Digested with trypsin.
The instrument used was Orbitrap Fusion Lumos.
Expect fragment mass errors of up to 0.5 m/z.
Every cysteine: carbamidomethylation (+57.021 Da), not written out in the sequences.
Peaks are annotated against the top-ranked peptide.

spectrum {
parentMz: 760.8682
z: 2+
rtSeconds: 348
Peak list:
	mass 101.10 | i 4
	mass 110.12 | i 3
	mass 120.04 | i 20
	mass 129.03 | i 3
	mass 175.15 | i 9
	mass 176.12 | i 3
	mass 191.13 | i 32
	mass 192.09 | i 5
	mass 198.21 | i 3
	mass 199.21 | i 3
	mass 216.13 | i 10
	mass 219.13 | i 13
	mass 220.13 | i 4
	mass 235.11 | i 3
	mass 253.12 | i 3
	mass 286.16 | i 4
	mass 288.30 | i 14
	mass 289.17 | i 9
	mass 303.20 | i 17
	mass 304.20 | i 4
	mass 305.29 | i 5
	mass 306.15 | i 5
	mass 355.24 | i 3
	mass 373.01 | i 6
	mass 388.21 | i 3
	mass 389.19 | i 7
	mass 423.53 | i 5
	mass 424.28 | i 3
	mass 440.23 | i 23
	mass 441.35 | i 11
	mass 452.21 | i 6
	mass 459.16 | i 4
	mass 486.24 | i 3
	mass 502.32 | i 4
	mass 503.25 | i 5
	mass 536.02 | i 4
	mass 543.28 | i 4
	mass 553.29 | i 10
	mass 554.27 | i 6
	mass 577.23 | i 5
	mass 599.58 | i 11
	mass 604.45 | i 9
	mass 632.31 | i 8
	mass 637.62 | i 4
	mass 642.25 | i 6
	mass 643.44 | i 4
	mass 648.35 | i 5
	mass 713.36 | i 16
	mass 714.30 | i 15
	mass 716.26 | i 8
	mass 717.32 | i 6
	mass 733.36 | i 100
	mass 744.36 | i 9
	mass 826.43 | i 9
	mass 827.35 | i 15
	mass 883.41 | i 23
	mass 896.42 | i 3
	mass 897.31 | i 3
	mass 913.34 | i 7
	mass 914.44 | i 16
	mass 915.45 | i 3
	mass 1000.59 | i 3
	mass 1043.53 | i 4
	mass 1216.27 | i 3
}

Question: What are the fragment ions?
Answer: {"a2": 191.13, "y3": 440.23, "Imm-F": 120.04, "y2": 303.20, "y5": 713.36, "b2": 219.13, "y4": 553.29, "y6": 826.43, "y1": 175.15, "b3": 306.15, "b5-H2O": 503.25, "y2-NH3": 286.16, "y7-NH3": 896.42, "Imm-H": 110.12, "y8": 1000.59}

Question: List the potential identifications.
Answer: AFSQSSSLCIHQR 99%

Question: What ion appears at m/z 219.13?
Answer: At m/z 219.13: b2, corresponding to the first 2 residues (AF), charge 1+.

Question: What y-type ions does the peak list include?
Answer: y1, y2, y3, y4, y5, y6 and y8.

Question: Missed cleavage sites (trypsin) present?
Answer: None present.